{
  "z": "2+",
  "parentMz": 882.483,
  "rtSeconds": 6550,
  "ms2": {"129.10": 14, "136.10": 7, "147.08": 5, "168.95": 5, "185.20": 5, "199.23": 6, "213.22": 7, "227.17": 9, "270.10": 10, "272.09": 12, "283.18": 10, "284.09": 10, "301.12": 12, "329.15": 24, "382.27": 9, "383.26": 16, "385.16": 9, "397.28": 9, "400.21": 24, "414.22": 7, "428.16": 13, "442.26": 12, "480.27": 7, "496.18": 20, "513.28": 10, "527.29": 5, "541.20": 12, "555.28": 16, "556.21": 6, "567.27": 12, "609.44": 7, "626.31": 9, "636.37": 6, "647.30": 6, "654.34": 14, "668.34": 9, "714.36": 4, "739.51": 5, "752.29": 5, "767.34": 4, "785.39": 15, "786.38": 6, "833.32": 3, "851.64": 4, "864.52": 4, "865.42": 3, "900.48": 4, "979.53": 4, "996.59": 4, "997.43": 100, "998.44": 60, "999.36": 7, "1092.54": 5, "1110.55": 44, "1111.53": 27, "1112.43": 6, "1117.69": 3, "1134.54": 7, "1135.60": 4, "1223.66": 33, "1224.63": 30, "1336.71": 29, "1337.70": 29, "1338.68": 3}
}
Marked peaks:
  129.10 a2 or y1-H2O
  147.08 y1
  272.09 b3
  301.12 a4
  329.15 b4
  400.21 a5
  428.16 b5
  480.27 y4
  513.28 a6
  541.20 b6
  567.27 y5
  626.31 a7
  636.37 b7-H2O
  654.34 b7
  714.36 y6
  739.51 a8
  785.39 y7
  786.38 y7 isotope
  864.52 b9
  900.48 y8
  979.53 b10
  997.43 y9
  998.44 y9 isotope
  1092.54 y10-H2O
  1110.55 y10
  1111.53 y10 isotope
  1223.66 y11
  1224.63 y11 isotope
  1336.71 y12
  1337.70 y12 isotope
Hits:
1) VGDGVLLLPDAFSFSVK 0.99
Elemental formula: C83H130N18O24
Monoisotopic mass: 1762.9505 Da
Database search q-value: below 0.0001
Observed mass: 1762.951 Da
Order taken from the database: V1-D3, F14-V16

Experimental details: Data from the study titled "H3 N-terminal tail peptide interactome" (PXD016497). The specimen is from Xenopus laevis. Conditions of this sample: material: egg extract; extract: biotinylated H3.3 N-terminal tail peptide pull-down, streptavidin beads. The proteins were cleaved with trypsin. Acquisition: HCD on Orbitrap Fusion. The fragment scans are low resolution (about ±0.5 m/z).